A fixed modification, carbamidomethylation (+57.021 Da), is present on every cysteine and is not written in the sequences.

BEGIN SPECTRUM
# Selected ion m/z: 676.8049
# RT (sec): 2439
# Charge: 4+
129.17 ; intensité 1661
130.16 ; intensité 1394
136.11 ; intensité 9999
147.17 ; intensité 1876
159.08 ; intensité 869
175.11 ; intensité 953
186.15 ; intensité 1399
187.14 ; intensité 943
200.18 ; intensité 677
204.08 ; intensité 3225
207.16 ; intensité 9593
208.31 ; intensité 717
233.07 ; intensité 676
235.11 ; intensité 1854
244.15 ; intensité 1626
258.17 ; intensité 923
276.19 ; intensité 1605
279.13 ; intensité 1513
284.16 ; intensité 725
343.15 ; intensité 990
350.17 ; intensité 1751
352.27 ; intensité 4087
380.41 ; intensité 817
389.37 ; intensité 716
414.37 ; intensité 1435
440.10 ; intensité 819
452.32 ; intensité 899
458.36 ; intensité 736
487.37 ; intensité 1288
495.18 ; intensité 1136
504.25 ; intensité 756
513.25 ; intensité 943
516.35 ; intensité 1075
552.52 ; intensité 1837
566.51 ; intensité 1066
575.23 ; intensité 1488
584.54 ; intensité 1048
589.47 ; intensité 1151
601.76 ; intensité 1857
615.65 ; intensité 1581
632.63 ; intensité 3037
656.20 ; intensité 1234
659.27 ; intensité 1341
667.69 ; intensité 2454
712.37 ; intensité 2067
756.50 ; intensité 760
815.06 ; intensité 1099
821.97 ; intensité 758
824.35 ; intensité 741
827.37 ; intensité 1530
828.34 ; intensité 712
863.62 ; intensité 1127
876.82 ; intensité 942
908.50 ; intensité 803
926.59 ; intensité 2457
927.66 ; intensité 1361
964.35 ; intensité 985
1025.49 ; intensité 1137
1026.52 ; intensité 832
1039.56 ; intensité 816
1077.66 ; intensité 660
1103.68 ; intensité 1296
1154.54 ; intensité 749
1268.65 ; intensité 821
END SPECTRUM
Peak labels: 147.17: y1 +K, 276.19: y2 +E, 389.37: y3 +L, 504.25: y4 +D, 575.23: y5 +A, 712.37: y6 +H, 827.37: y7 +D, 414.37: y7 2+, 926.59: y8 +V, 1025.49: y9 +V, 513.25: y9 2+, 1154.54: y10 +E, 1268.65: y11 +N, 821.97: y15 2+, 824.35: y22 3+, 235.11: b2 +AY, 350.17: b3 +D, 129.17: y1-H2O, 258.17: y2-H2O, 908.50: y8-H2O, 207.16: a2, 136.11: immonium Y, 828.34: y7 isotope, 927.66: y8 isotope, 1026.52: y9 isotope
Interpretation: AYDAQTM[+15.9949]HQM[+15.9949]GAVNEVVDHADLEK
Assignment confidence: almost certain, 99%
Elemental formula: C112H174N32O42S2
Explained intensity: 49%
Backbone bonds with an ion: 14 of 23
Taxon: Mycolicibacterium smegmatis

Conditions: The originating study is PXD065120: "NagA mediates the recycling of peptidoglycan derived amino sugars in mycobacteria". Species sampled: Mycolicibacterium smegmatis. The enzyme used for digestion was trypsin. The mass spectrometer used for acquisition was Orbitrap Fusion. Fragment m/z values are accurate only to about 0.5.